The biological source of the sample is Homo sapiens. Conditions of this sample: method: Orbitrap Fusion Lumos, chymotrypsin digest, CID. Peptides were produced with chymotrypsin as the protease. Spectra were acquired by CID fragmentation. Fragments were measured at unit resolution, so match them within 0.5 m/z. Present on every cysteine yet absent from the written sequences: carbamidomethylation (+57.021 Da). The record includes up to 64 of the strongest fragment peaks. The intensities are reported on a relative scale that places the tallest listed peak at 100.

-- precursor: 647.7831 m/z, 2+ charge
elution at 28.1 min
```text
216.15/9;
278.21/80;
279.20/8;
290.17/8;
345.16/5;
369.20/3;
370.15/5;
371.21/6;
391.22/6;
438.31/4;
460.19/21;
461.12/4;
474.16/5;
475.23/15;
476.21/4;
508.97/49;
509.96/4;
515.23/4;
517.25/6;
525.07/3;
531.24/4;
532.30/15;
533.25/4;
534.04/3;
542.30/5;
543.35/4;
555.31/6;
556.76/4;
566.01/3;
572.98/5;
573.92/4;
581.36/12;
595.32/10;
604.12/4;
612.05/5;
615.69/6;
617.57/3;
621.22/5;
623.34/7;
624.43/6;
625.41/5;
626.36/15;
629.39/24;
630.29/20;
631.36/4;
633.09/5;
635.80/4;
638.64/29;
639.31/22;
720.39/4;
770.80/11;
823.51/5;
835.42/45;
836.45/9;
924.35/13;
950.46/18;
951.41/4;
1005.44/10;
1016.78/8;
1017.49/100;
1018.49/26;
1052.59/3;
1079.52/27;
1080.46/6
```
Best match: SQEDPDYGIRD, probability 99%
Modified residues: none
Molecular formula: C53H79N15O23
Error: +3.3 ppm
Explained intensity: 29%
Bonds covered: 6 of 10
Protein: Catalase (CAT, P04040)
Residues: 254-264
Measured neutral mass: 1293.552 Da
Order taken from the database: S1-Q2, P5-D6, Y7-I9
Marked peaks: 290.17 is y2 +RD, 623.34 is y5 +YGI, 835.42 is y7 +PD, 950.46 is y8 +D, 1079.52 is y9 +E, 216.15 is b2 +SQ, 345.16 is b3 +E, 1005.44 is b9, 581.36 is b10²⁺ +R, 720.39 is y6-H2O, 595.32 is y10-H2O²⁺, 460.19 is b4 or y4, 638.64 is parent-H2O²⁺, 836.45 is y7 isotope, 951.41 is y8 isotope, 1080.46 is y9 isotope